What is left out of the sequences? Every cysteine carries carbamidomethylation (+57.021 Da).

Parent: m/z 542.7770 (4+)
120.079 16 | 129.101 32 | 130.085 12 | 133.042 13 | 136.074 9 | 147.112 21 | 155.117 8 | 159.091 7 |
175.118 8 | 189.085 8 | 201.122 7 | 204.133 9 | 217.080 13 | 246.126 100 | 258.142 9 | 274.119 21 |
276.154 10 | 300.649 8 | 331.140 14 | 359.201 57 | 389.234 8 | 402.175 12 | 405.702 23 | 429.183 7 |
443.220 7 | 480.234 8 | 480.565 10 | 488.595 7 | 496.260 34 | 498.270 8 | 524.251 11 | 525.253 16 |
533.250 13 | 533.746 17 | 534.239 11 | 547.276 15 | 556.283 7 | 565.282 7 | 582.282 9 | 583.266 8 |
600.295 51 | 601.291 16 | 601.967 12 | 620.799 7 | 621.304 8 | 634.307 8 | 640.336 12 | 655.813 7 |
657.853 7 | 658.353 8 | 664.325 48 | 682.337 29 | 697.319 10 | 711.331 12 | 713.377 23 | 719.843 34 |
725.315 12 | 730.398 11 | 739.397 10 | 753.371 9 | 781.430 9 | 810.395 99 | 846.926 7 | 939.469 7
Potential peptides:
* KLNEDLQSEEDKVNHLEK (very strong, 99%)
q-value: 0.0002
Neutral mass: 2167.079 Da
Residues whose order the peaks leave open: K1-D5, E10-K12, N14-H15
Labelled peaks:
129.101 → y1-H2O
130.085 → y1-NH3
147.112 → y1
258.142 → y2-H2O
276.154 → y2
300.649 → b5^2
389.234 → y3
443.220 → y11^3
547.276 → y9-H2O^2
556.283 → y9^2
582.282 → b5-H2O
583.266 → b5-NH3
600.295 → b5
620.799 → y10^2
621.304 → y10^2+i
640.336 → y5
655.813 → y11-NH3^2
664.325 → y11^2
713.377 → b6
719.843 → y12-NH3^2
739.397 → y6

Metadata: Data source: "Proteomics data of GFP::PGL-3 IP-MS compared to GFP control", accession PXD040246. Species: Caenorhabditis elegans. Experimental condition: material: embryos; treatment: heat stress (26 °C); extract: GFP-Trap immunoprecipitation. The enzyme used for digestion was trypsin. Acquired on Orbitrap Exploris 480 with HCD.